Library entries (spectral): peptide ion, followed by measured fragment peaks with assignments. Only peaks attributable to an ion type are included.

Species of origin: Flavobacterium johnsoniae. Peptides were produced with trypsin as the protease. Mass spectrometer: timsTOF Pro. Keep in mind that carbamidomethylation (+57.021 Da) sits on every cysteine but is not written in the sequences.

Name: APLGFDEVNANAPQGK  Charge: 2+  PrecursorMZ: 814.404
264.172|1 [b3-H2O]
429.246|10 [y4]
486.263|1 [b5]
500.278|3 [y5]
601.292|5 [b6]
614.326|4 [y6]
685.361|1 [y7]
799.393|1 [y8]
805.901|2 [parent-NH3++]
829.409|6 [b8]
898.469|5 [y9]
997.458|2 [b10-NH3]
1128.539|2 [b11]
1142.547|2 [y11]
1182.539|2 [b12-NH3]
1199.563|2 [b12]
1289.622|1 [y12]
1346.623|2 [y13]
1627.809|100 [parent]
Match confidence: very strong

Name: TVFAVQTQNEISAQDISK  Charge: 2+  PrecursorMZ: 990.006
234.142|11 [y2]
348.195|6 [b3]
358.173|7 [int QTQ]
419.228|62 [b4]
462.260|12 [y4]
485.234|5 [int QNEI]
500.288|4 [b5-H2O]
518.297|40 [b5]
590.315|39 [y5]
628.335|9 [b6-H2O]
646.355|19 [b6]
661.350|43 [y6]
729.387|14 [b7-H2O]
747.411|10 [b7]
748.385|100 [y7]
861.478|29 [y8]
875.462|3 [b8]
881.437|8 [y16-NH3++]
1104.549|53 [y10]
1118.557|4 [b10]
1232.628|16 [y11]
1333.657|30 [y12]
1443.704|13 [y13-H2O]
1461.713|39 [y13]
1560.812|3 [y14]
Match confidence: very strong

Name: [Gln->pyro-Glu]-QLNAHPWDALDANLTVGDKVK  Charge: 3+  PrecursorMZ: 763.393
228.169|1 [y2-H2O]
339.164|3 [b3]
356.264|2 [y3-H2O]
382.205|3 [a4]
399.162|2 [int PWD]
400.220|2 [int ANLT]
410.198|3 [b4]
415.182|5 [int DALD]
430.259|2 [y8++]
487.291|7 [y9++]
513.805|1 [y10-H2O++]
519.262|11 [a5]
546.324|19 [y5]
547.263|20 [b5]
580.324|6 [y11++]
614.282|5 [b11-NH3++]
628.366|1 [y6-NH3]
636.865|2 [y12++]
637.365|2 [y12++ 13C]
644.314|2 [b6]
645.390|19 [y6]
746.439|31 [y7]
830.383|2 [b7]
859.522|10 [y8]
945.421|7 [b8]
956.539|3 [y9-NH3]
973.565|9 [y9]
999.437|2 [b9-NH3]
1016.459|20 [b9]
1062.535|1 [b20-H2O++]
1129.533|10 [b10]
1142.606|3 [y11-NH3]
1159.629|5 [y11]
1244.574|10 [b11]
1315.611|3 [b12]
1542.729|10 [b14]
1741.917|16 [y16]
2288.176|100 [parent]
Match confidence: very strong

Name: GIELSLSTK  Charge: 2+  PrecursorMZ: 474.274
248.162|6 [y2]
300.153|5 [b3]
312.155|15 [int ELS-H2O]
330.165|10 [int ELS]
335.196|58 [y3]
535.304|50 [y5]
648.396|75 [y6]
682.380|5 [b7-H2O]
759.415|14 [y7-H2O]
777.429|100 [y7]
Match confidence: very strong